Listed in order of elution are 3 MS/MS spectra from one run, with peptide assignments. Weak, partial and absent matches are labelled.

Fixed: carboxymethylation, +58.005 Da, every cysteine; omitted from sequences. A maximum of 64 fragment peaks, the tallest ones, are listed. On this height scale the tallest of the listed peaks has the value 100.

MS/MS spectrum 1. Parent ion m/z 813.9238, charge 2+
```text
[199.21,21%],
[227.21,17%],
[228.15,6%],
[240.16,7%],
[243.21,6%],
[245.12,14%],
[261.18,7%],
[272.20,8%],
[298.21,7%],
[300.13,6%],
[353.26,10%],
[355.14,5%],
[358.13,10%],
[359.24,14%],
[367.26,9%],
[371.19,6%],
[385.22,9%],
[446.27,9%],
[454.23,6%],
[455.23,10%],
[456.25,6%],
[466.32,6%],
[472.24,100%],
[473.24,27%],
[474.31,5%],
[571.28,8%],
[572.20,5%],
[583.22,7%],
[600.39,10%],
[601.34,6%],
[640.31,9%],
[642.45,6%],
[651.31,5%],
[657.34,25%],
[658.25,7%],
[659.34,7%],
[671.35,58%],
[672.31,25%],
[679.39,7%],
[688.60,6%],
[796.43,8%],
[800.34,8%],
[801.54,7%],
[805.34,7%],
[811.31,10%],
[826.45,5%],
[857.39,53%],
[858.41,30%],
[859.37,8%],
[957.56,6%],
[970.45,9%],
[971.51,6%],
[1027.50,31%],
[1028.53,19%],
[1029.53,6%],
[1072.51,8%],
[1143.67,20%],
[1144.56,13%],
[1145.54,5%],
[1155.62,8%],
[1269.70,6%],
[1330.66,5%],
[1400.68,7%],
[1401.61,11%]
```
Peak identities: 199.21 = a2, 227.21 = b2, 243.21 = y2-18, 261.18 = y2, 298.21 = b3, 358.13 = y3-17, 367.26 = b4-18, 385.22 = b4, 454.23 = y4-18, 455.23 = y4-17, 466.32 = b5-18, 472.24 = y4, 473.24 = y4 13C, 571.28 = y5, 1072.51 = y10, 1143.67 = y11, 1144.56 = y11 13C, 1155.62 = b12, 1400.68 = y14
Peptide: LIASVADDEAAVPNNK
Reliability: 98%
Matched intensity: 37%; Measured neutral mass: 1625.833 Da

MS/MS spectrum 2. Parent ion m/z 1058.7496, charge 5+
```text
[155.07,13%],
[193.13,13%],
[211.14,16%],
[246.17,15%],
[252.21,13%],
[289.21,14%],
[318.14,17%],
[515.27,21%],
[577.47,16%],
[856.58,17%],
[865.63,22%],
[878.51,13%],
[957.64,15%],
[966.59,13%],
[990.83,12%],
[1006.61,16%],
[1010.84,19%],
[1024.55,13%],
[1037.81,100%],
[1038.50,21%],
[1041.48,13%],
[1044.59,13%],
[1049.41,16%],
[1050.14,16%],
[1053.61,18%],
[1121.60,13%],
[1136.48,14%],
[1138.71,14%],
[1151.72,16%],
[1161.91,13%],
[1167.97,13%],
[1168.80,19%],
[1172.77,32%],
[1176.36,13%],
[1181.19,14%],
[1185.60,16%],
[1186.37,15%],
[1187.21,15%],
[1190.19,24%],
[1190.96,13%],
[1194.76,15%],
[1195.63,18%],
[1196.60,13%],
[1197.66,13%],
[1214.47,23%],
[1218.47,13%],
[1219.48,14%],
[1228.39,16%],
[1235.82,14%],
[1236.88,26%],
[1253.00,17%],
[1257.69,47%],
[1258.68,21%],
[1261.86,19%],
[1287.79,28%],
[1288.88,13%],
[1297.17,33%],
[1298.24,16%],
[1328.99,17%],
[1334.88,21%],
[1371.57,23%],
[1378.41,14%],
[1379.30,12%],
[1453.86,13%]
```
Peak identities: none made
Peptide: no confident match
Measured neutral mass: 5288.712 Da

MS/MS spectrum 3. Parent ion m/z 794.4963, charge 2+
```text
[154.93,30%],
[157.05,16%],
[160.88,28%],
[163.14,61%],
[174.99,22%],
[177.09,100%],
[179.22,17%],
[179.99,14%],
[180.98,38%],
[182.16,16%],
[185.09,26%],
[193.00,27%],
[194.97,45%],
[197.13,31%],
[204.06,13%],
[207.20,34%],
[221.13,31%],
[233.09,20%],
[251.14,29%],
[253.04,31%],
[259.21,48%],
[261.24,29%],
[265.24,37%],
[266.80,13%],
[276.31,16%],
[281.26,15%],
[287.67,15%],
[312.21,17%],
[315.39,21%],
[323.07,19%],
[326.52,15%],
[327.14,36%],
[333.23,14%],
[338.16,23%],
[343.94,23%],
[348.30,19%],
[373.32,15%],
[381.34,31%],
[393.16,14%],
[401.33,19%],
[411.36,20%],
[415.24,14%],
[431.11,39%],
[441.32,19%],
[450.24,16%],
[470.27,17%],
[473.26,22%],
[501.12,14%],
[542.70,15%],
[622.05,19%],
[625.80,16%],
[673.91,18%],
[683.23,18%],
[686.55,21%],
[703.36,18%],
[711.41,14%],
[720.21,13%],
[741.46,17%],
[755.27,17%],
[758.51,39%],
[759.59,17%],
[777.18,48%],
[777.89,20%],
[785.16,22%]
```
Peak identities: none made
Peptide: none found
Measured neutral mass: 1586.978 Da

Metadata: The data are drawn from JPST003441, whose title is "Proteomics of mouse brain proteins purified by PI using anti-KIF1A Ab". The analysed material came from Mus musculus. The sample: material: brain; treatment: pull-down with anti-KIF1A antibody. The digestion used trypsin. MS2 spectra: HCD, acquired on Orbitrap Fusion Lumos. Fragment tolerance: 0.5 m/z.